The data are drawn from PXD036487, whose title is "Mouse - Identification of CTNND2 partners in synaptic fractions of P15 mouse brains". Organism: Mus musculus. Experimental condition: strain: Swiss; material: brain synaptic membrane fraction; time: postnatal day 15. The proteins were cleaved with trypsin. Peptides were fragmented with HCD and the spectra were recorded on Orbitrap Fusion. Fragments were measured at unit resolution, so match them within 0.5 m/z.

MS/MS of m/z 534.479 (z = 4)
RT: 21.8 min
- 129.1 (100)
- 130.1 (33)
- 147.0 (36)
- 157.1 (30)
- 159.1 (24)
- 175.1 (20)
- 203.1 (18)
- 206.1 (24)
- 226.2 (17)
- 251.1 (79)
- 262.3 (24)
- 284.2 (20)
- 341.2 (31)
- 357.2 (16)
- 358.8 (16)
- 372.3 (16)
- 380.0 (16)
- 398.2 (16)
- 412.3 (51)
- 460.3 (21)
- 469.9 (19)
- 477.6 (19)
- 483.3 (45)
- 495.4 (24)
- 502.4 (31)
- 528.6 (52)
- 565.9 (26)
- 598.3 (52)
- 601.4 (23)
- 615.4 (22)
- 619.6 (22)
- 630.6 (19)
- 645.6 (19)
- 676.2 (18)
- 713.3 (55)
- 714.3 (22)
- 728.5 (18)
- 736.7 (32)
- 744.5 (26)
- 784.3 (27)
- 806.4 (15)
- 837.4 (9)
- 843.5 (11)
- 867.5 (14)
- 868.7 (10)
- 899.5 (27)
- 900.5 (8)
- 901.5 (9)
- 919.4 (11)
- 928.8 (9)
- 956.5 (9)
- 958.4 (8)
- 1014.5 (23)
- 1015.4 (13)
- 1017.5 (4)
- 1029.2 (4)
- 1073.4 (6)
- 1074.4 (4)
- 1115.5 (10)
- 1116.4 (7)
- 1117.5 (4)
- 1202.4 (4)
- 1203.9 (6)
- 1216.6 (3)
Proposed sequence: MFDKGPDQTTDDADDAAGHK
Est. probability: 0.99
Modifications: none
Calculated mass: 2133.8909 Da
Matched intensity: 50%
Bonds covered: 13 of 19
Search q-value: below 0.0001
Protein match: Regulatory-associated protein of mTOR (Rptor, Q8K4Q0)
Protein positions: 929-948
Observed mass: 2133.887 Da
Order taken from the database: M1-F2, D3-Q8
Annotation:
y1-H2O	129.1
y1	147.0
a2	251.1
y2	284.2
y3	341.2
y7²⁺	357.2
y4	412.3
b8²⁺	460.3
y5	483.3
y6	598.3
y18³⁺	619.6
b12²⁺ or b6	676.2
y7	713.3
y7+i	714.3
y8	784.3
y9	899.5
y9+i	900.5
b8	919.4
y18²⁺	928.8
y10	1014.5
y10+i	1015.4
y11	1115.5
y11+i	1116.4
y12	1216.6